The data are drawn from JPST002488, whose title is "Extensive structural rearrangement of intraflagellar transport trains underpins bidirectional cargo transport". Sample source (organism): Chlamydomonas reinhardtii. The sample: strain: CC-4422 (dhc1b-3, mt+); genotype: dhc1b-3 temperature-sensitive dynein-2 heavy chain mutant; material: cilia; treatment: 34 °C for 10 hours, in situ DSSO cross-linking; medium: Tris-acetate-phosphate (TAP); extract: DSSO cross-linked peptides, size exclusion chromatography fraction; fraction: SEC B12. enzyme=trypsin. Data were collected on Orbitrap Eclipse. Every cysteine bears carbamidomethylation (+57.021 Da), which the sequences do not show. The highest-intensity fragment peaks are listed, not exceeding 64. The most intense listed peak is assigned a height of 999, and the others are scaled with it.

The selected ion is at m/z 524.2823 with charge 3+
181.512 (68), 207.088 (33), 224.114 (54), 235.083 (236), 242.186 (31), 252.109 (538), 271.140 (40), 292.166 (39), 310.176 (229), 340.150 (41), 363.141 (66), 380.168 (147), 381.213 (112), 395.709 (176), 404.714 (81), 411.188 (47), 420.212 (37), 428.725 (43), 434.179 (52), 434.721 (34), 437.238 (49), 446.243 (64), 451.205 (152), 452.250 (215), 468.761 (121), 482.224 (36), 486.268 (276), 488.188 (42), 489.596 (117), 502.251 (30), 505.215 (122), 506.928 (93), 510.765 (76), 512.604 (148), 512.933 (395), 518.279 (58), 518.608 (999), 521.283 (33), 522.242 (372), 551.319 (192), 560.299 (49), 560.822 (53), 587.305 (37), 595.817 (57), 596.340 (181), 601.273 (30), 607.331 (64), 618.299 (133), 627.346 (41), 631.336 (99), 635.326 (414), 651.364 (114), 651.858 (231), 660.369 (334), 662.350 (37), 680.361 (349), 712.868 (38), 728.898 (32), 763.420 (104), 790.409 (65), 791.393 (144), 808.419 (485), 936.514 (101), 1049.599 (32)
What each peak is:
ion	m/z
y2 +YK	310.176
y3 +A	381.213
y4 +A	452.250
y5 +V	551.319
y6 +E	680.361
y7 +Q	808.419
y7^2	404.714
y8 +K	936.514
y8^2	468.761
y9 +L	1049.599
y10^2 +A	560.822
y11^2 +A	596.340
y12^2 +Q	660.369
y13^2 +H	728.898
y13^3	486.268
b2 +NH	252.109
b3 +Q	380.168
b4 +A	451.205
b5 +A	522.242
b6 +L	635.326
b7 +K	763.420
b8^2 +Q	446.243
b9^2 +E	510.765
b10^2 +V	560.299
b11^2 +A	595.817
b12^2 +A	631.336
b13^2 +Y	712.868
y2-H2O	292.166
y6-H2O	662.350
y7-H2O	790.409
y7-NH3	791.393
y7-H2O^2	395.709
y12-H2O^2	651.364
y12-NH3^2	651.858
b2-NH3	235.083
b3-NH3	363.141
b4-NH3	434.179
b5-NH3	505.215
b6-NH3	618.299
b8-H2O^2	437.238
b9-NH3^2	502.251
b11-NH3^2	587.305
a2	224.114
a6	607.331
precursor-H2O^3	518.279
precursor-NH3^3	518.608
internal-LK	242.186
internal-QAA	271.140
Rank 1: NHQAALKQEVAAYK (0.99)
Mass error: -0.8 ppm; Share of listed intensity explained: 86%; Bond coverage: 13 of 13; Organism: Chlamydomonas reinhardtii; Measured neutral mass: 1569.825 Da